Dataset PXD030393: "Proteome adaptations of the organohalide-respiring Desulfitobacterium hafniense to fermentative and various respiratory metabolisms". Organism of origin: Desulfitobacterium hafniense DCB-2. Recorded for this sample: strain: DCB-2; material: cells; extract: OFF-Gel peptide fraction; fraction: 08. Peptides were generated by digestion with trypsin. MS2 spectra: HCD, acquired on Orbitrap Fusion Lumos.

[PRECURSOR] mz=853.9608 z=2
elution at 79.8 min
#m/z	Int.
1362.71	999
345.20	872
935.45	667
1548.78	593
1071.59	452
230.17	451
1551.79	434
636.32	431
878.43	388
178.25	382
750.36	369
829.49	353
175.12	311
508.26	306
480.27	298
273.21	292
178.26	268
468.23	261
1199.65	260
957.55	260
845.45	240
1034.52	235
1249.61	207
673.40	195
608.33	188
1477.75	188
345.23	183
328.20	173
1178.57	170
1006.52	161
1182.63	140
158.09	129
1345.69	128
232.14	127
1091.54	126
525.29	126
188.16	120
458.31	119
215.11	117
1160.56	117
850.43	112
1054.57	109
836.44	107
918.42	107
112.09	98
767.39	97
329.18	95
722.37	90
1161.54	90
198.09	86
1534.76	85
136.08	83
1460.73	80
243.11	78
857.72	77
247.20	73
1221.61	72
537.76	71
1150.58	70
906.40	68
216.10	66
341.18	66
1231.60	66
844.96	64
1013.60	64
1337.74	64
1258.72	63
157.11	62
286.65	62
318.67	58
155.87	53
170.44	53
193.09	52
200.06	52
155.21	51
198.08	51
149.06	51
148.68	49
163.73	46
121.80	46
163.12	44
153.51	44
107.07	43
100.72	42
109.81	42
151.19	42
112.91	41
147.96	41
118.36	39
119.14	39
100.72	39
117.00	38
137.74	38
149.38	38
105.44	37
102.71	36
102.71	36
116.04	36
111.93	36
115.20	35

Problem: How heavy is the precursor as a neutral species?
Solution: 1705.907 Da, i.e. (m/z − 1.00728) × 2.

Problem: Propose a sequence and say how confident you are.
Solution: [+229.1629]-DYQNQGVGSALLGR [high]

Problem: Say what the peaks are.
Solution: immonium R-NH3 (112.09) | immonium Y (136.08) | y1-H2O (157.11) | y1-NH3 (158.09) | y1 (175.12) | internal-GSA-H2O (198.09) | y2-NH3 (215.11) | internal-GSA (216.10) | cleaved tag (230.17) | y2 (232.14) | internal-QN (243.11) | y3-NH3 (328.20) | internal-GSAL (329.18) | b1 (345.20) | y3 (345.23) | y4 (458.31) | a2 (480.27) | b2 (508.26) | a3 (608.33) | b3 (636.32) | y7 (673.40) | a4 (722.37) | b4 (750.36) | y9 (829.49) | precursor-H2O^2 (844.96) | precursor-NH3^2 (845.45) | a5 (850.43) | b5 (878.43) | b6-NH3 (918.42) | b6 (935.45) | y10 (957.55) | a7 (1006.52) | b7 (1034.52) | y11-NH3 (1054.57) | y11 (1071.59) | b8 (1091.54) | a9 (1150.58) | b9-H2O (1160.56) | b9-NH3 (1161.54) | b9 (1178.57) | y12-NH3 (1182.63) | y12 (1199.65) | a10 (1221.61) | b10-H2O (1231.60) | b10 (1249.61) | y13-NH3 (1345.69) | y13 (1362.71)

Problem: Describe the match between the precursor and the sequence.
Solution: m/z calculated: 853.9548. Resulting error: +7.0 ppm.

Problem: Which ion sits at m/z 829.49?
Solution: The identity of the m/z 829.49 peak is y9: the last 9 residues (GVGSALLGR), charge 1+.

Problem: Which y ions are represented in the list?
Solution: y1, y2, y3, y4, y7, y9, y10, y11, y12 and y13.